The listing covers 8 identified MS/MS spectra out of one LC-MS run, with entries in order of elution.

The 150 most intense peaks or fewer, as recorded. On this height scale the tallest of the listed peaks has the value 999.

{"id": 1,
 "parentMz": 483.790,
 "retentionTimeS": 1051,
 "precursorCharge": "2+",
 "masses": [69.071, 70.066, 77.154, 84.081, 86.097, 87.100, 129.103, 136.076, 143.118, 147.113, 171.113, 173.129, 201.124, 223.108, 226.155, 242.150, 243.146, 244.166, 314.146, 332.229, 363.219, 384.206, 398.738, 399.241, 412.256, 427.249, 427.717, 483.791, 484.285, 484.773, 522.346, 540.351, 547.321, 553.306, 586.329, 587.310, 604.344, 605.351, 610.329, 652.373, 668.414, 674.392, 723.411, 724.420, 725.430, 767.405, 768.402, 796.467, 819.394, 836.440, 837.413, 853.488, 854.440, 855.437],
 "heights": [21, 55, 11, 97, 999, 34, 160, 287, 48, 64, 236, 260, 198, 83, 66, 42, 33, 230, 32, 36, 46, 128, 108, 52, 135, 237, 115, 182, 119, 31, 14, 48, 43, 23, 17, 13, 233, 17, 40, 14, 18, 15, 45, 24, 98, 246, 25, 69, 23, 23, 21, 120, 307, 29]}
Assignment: LGAGQKPAPK [99%]
Calculated monoisotopic mass: 965.5658 Da; Cleavages seen: 9 of 9; Protein: Aurora kinase A (Aurka, P97477); Location: 62-71
Fragment assignments:
m/z 70.066: Imm-P
m/z 84.081: Imm-K-NH3
m/z 86.097: Imm-L/I
m/z 87.100: Imm-L/I 13C
m/z 129.103: y1-H2O
m/z 143.118: a2
m/z 147.113: y1
m/z 171.113: b2
m/z 226.155: y2-H2O
m/z 242.150: b3
m/z 244.166: y2
m/z 314.146: internal GAGQ
m/z 363.219: y7 2+
m/z 398.738: y8 2+
m/z 399.241: y8 2+ 13C
m/z 412.256: y4
m/z 427.249: y9 2+
m/z 483.791: precursor 2+
m/z 540.351: y5
m/z 652.373: b7
m/z 668.414: y6
m/z 723.411: b8
m/z 724.420: b8 13C
m/z 725.430: y7
m/z 796.467: y8
m/z 853.488: y9

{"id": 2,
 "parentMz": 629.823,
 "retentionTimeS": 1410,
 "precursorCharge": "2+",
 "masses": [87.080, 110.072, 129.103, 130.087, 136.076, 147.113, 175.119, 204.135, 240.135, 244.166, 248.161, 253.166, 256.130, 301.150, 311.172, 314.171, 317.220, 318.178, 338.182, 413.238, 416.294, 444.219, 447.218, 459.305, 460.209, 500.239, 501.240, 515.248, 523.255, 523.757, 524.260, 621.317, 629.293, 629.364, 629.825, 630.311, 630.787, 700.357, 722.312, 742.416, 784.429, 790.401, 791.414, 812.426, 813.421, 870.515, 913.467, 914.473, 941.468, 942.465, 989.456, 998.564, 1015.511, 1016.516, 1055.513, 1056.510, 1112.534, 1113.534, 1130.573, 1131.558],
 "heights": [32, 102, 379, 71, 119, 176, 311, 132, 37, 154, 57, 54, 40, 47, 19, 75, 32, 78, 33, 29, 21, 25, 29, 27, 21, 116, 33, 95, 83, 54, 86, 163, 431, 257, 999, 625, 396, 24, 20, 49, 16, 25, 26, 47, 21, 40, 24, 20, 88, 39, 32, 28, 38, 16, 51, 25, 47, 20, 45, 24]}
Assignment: IRLEDGQENGK [99%]
Calculated monoisotopic mass: 1257.6313 Da; Cleavages seen: 5 of 10; Protein: tRNA-dihydrouridine(47) synthase [NAD(P)(+)]-like (Dus3l, Q91XI1); Location: 66-76
Fragment assignments:
m/z 129.103: y1-H2O
m/z 130.087: y1-NH3
m/z 147.113: y1
m/z 204.135: y2
m/z 253.166: b2-NH3
m/z 301.150: y3-NH3
m/z 318.178: y3
m/z 447.218: y4
m/z 629.825: precursor 2+
m/z 784.429: a7
m/z 812.426: b7
m/z 941.468: b8
m/z 942.465: b8 13C
m/z 989.456: y9
m/z 1055.513: b9
m/z 1056.510: b9 13C
m/z 1112.534: b10
m/z 1113.534: b10 13C

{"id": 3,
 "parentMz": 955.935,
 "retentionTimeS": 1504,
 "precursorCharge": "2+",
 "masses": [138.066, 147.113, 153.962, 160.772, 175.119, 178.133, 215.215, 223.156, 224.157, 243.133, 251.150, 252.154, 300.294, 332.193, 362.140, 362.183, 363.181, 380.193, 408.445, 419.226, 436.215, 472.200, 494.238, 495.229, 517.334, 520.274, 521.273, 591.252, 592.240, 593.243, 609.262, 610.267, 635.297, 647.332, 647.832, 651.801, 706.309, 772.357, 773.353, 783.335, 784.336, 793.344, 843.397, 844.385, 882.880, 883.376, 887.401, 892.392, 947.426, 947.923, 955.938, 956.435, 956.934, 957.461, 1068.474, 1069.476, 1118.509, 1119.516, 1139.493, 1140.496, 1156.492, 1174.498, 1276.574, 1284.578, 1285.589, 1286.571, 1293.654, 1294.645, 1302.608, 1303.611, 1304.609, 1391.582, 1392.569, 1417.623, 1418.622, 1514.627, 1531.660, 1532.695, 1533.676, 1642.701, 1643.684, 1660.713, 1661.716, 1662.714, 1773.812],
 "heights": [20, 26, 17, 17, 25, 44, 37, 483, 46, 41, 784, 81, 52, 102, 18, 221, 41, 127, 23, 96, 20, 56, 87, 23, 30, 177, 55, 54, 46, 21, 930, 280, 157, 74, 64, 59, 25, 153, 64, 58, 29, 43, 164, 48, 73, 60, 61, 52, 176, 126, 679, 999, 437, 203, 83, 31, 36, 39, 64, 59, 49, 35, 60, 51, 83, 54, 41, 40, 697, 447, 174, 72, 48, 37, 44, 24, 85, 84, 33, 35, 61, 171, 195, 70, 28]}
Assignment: HLENDPSFQAHDTSGQK [99%]
Calculated monoisotopic mass: 1909.8555 Da; Cleavages seen: 14 of 16; Protein: E3 SUMO-protein ligase RanBP2 (Ranbp2, Q9ERU9); Location: 1752-1768
Fragment assignments:
m/z 147.113: y1
m/z 223.156: a2
m/z 224.157: a2 13C
m/z 243.133: internal LE
m/z 251.150: b2
m/z 252.154: b2 13C
m/z 332.193: y3
m/z 362.183: b3-H2O
m/z 380.193: b3
m/z 419.226: y4
m/z 472.200: internal LEND
m/z 494.238: b4
m/z 520.274: y5
m/z 521.273: y5 13C
m/z 591.252: b5-H2O
m/z 592.240: b5-NH3
m/z 593.243: b5-NH3 13C
m/z 609.262: b5
m/z 610.267: b5 13C
m/z 635.297: y6
m/z 651.801: y12 2+
m/z 706.309: b6
m/z 772.357: y7
m/z 793.344: b7
m/z 843.397: y8
m/z 882.880: b16 2+
m/z 883.376: b16 2+ 13C
m/z 887.401: y16 2+
m/z 947.426: precursor-NH3 2+
m/z 947.923: precursor-NH3 2+ 13C
m/z 955.938: precursor 2+
m/z 956.435: precursor 2+ 13C
m/z 956.934: precursor 2+ 13C2
m/z 1068.474: b9
m/z 1069.476: b9 13C
m/z 1118.509: y10
m/z 1119.516: y10 13C
m/z 1139.493: b10
m/z 1140.496: b10 13C
m/z 1276.574: b11
m/z 1284.578: y12-H2O
m/z 1285.589: y12-NH3
m/z 1302.608: y12
m/z 1303.611: y12 13C
m/z 1304.609: y12 13C2
m/z 1391.582: b12
m/z 1417.623: y13
m/z 1418.622: y13 13C
m/z 1514.627: y14-NH3
m/z 1531.660: y14
m/z 1642.701: y15-H2O
m/z 1643.684: y15-NH3
m/z 1660.713: y15
m/z 1661.716: y15 13C
m/z 1662.714: y15 13C2
m/z 1773.812: y16

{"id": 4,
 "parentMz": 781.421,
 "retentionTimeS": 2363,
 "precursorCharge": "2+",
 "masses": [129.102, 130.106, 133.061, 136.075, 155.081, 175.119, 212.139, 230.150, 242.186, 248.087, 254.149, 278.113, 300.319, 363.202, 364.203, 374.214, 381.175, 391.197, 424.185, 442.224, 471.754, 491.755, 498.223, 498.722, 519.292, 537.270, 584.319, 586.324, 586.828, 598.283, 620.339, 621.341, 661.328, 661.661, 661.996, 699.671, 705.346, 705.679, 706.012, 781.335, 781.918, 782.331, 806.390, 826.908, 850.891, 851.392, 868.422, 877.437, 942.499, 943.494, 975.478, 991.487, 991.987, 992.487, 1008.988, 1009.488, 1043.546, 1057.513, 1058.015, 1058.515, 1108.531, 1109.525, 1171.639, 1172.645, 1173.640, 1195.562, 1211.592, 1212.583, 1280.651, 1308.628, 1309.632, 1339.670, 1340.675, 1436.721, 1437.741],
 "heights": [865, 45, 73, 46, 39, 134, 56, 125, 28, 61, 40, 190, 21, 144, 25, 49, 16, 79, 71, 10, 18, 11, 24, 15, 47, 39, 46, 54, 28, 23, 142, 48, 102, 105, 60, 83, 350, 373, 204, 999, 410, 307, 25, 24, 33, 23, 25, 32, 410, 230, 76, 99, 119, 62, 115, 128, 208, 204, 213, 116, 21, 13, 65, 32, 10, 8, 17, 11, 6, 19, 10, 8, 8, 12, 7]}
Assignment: YGGLKTPTQLEGAAR [90%]
Calculated monoisotopic mass: 1560.8260 Da; Cleavages seen: 6 of 14; Protein: Metastasis-associated protein MTA2 (Mta2, Q9R190); Location: 401-415
Fragment assignments:
m/z 136.075: Imm-Y
m/z 175.119: y1
m/z 278.113: b3
m/z 363.202: a4
m/z 364.203: a4 13C
m/z 374.214: y4
m/z 391.197: b4
m/z 471.754: y9 2+
m/z 519.292: b5
m/z 586.324: y11 2+
m/z 586.828: y11 2+ 13C
m/z 620.339: b6
m/z 621.341: b6 13C
m/z 942.499: y9
m/z 943.494: y9 13C
m/z 1043.546: y10
m/z 1171.639: y11
m/z 1172.645: y11 13C
m/z 1173.640: y11 13C2

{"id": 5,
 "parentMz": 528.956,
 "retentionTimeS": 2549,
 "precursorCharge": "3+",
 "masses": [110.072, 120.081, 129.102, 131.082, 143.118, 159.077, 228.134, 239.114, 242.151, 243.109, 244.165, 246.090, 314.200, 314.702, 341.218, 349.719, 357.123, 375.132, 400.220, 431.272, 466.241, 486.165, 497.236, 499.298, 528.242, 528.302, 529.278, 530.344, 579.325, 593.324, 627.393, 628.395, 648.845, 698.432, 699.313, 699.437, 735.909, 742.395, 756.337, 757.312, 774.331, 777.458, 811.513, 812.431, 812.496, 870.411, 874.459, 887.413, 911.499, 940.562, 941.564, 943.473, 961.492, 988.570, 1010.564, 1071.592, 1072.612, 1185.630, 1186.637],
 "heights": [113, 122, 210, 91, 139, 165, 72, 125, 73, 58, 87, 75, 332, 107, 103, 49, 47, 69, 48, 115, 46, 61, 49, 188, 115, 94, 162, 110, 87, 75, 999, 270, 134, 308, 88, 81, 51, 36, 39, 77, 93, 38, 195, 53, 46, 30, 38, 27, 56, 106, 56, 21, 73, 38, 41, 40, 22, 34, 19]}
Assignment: TGLQNMELAPVQRK [99%]
Calculated monoisotopic mass: 1583.8454 Da; Cleavages seen: 9 of 13; Protein: LLGL scribble cell polarity complex component 2 (Llgl2, Q3TJ91); Location: 688-701
Fragment assignments:
m/z 129.102: y1-H2O
m/z 131.082: a2
m/z 159.077: b2
m/z 228.134: internal VQ
m/z 242.151: internal LQ
m/z 243.109: internal QN
m/z 244.165: a3
m/z 246.090: internal NM
m/z 314.200: y5 2+
m/z 314.702: y5 2+ 13C
m/z 349.719: y6 2+
m/z 357.123: internal NME-H2O
m/z 375.132: internal NME
m/z 400.220: b4
m/z 431.272: y3
m/z 497.236: b5-NH3
m/z 593.324: y10 2+
m/z 627.393: y5
m/z 628.395: y5 13C
m/z 648.845: y11-NH3 2+
m/z 698.432: y6
m/z 699.437: y6 13C
m/z 742.395: y13 2+
m/z 756.337: b7-H2O
m/z 757.312: b7-NH3
m/z 811.513: y7
m/z 870.411: b8-NH3
m/z 940.562: y8
m/z 941.564: y8 13C
m/z 1071.592: y9
m/z 1185.630: y10
m/z 1186.637: y10 13C

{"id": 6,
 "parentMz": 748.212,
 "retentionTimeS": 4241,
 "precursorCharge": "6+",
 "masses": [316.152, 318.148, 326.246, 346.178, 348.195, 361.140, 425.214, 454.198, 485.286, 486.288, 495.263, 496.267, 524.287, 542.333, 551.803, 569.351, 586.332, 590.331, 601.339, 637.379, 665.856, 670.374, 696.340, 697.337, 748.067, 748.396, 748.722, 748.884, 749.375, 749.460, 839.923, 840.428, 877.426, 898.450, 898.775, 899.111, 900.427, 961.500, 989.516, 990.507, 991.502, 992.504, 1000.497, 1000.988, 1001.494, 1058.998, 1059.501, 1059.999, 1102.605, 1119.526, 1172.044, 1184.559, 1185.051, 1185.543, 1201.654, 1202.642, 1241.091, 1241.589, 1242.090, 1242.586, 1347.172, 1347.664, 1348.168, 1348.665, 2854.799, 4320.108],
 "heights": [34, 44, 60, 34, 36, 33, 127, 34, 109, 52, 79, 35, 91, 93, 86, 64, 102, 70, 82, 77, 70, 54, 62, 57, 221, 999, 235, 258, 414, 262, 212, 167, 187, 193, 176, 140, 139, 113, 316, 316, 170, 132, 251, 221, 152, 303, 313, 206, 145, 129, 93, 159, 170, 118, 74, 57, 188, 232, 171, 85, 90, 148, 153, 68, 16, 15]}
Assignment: VLLMELEEARGNHVIRDEEVSSADISSSSEVISQHLVSYR [90%]
Calculated monoisotopic mass: 4483.2289 Da; Cleavages seen: 11 of 39; Protein: Nucleoprotein TPR (Tpr, F6ZDS4); Location: 576-615
Fragment assignments:
m/z 316.152: internal EVS
m/z 326.246: b3
m/z 425.214: y3
m/z 495.263: y8 2+
m/z 524.287: y4
m/z 551.803: y9 2+
m/z 586.332: b5
m/z 601.339: y10 2+
m/z 637.379: y5
m/z 665.856: y11 2+
m/z 839.923: y15 2+
m/z 840.428: y15 2+ 13C
m/z 898.450: b24 3+
m/z 989.516: y8
m/z 1102.605: y9
m/z 1201.654: y10
m/z 1347.172: b24 2+
m/z 1347.664: b24 2+ 13C
m/z 1348.168: b24 2+ 13C2
m/z 1348.665: b24 2+ 13C3

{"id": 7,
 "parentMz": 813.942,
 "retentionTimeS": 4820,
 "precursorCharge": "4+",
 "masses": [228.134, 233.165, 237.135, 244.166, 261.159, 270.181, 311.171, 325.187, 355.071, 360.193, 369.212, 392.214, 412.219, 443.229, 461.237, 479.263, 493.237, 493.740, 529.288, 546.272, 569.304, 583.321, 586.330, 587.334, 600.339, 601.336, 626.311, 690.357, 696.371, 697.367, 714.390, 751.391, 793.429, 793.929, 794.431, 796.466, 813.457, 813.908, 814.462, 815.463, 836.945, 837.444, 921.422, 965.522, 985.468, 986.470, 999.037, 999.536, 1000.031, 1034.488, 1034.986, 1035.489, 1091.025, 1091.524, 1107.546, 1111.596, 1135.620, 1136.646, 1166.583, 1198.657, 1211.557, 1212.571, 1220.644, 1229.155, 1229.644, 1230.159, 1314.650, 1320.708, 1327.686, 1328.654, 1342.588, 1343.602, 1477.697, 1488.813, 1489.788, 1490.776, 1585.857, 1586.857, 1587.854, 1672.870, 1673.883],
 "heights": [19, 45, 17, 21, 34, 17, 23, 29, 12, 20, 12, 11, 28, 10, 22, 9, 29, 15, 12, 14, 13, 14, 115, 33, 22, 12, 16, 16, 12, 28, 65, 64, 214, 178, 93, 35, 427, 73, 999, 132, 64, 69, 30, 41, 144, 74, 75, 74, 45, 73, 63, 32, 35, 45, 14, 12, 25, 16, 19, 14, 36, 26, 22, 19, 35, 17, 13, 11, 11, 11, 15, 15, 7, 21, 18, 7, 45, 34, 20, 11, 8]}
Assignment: VLSSVNPVPVYTPNLSPPANAGITLPMRGYK [90%]
Calculated monoisotopic mass: 3251.7377 Da; Cleavages seen: 11 of 30
Fragment assignments:
m/z 311.171: internal VNP
m/z 325.187: internal PNL
m/z 360.193: internal PVY
m/z 369.212: b4-H2O
m/z 412.219: internal PNLS
m/z 443.229: internal TLPM
m/z 461.237: internal PVYT
m/z 529.288: y15 3+
m/z 600.339: b6
m/z 696.371: y13 2+
m/z 751.391: y6
m/z 793.429: y15 2+
m/z 793.929: y15 2+ 13C
m/z 794.431: y15 2+ 13C2
m/z 796.466: b8
m/z 836.945: y16 2+
m/z 837.444: y16 2+ 13C
m/z 965.522: y8
m/z 999.037: y19 2+
m/z 999.536: y19 2+ 13C
m/z 1000.031: y19 2+ 13C2
m/z 1135.620: y10
m/z 1220.644: y23-NH3 2+
m/z 1229.155: y23 2+
m/z 1320.708: y12
m/z 1488.813: y14
m/z 1585.857: y15
m/z 1586.857: y15 13C
m/z 1587.854: y15 13C2
m/z 1672.870: y16
m/z 1673.883: y16 13C

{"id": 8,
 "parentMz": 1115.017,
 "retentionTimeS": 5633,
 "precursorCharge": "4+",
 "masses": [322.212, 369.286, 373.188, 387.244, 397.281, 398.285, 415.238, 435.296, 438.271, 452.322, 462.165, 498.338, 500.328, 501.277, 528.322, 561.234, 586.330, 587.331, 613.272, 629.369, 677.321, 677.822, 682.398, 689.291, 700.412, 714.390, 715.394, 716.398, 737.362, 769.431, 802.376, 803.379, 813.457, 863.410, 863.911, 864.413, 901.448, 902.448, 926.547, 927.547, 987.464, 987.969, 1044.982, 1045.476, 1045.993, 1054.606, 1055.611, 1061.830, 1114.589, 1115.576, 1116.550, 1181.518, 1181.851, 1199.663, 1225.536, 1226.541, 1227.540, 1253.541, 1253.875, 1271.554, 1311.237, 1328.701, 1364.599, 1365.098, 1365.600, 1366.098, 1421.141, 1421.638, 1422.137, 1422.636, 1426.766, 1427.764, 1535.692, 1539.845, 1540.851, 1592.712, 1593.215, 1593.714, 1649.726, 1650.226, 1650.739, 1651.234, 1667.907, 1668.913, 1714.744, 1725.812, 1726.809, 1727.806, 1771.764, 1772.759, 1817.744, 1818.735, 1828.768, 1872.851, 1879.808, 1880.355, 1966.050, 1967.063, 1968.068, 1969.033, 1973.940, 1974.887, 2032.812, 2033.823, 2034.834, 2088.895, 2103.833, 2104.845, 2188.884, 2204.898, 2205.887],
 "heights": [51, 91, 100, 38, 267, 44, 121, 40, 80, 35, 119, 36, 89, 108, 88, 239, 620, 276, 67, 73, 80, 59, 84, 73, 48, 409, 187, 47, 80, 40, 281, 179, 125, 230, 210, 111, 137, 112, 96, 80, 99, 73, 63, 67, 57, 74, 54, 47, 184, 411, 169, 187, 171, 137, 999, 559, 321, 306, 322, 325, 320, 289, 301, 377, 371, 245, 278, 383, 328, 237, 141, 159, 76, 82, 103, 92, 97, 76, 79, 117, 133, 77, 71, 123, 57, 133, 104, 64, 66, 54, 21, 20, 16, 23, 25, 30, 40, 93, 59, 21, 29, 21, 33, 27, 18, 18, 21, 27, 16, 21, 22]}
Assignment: GILLMTASENEDNDILWCVNHDTFPFQKPMMETQMTTR [90%]
Calculated monoisotopic mass: 4456.0306 Da; Cleavages seen: 14 of 37; Protein: Nuclear pore complex protein Nup155 (Nup155, Q99P88); Location: 416-453
Fragment assignments:
m/z 369.286: a4
m/z 373.188: internal PFQ
m/z 397.281: b4
m/z 398.285: b4 13C
m/z 500.328: a5
m/z 528.322: b5
m/z 613.272: y10 2+
m/z 629.369: b6
m/z 677.321: y11 2+
m/z 677.822: y11 2+ 13C
m/z 682.398: b7-H2O
m/z 700.412: b7
m/z 737.362: y6
m/z 769.431: b8-H2O
m/z 863.410: y14 2+
m/z 863.911: y14 2+ 13C
m/z 864.413: y14 2+ 13C2
m/z 987.464: y16 2+
m/z 987.969: y16 2+ 13C
m/z 1044.982: y17 2+
m/z 1045.476: y17 2+ 13C
m/z 1061.830: y26 3+
m/z 1225.536: y10
m/z 1226.541: y10 13C
m/z 1227.540: y10 13C2
m/z 1364.599: y22 2+
m/z 1365.098: y22 2+ 13C
m/z 1365.600: y22 2+ 13C2
m/z 1366.098: y22 2+ 13C3
m/z 1421.141: y23 2+
m/z 1421.638: y23 2+ 13C
m/z 1422.137: y23 2+ 13C2
m/z 1422.636: y23 2+ 13C3
m/z 1649.726: y27 2+
m/z 1650.226: y27 2+ 13C
m/z 1650.739: y27 2+ 13C2
m/z 1651.234: y27 2+ 13C3
m/z 1725.812: y14
m/z 1726.809: y14 13C
m/z 1727.806: y14 13C2
m/z 1973.940: y16

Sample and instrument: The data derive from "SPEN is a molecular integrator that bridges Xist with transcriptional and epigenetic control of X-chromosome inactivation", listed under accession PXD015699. Sample source (organism): Mus musculus. Nuclear extracts from 50 million cells, sonication and Benzonase digestion, overnight GFP-trap magnetic agarose immunoprecipitation, five washes. The sample: material: nuclear extract; extract: GFP-trap immunoprecipitate. Proteins were proteolysed with trypsin. The peptide ions were fragmented by HCD; the mass spectrometer was Q Exactive HF-X.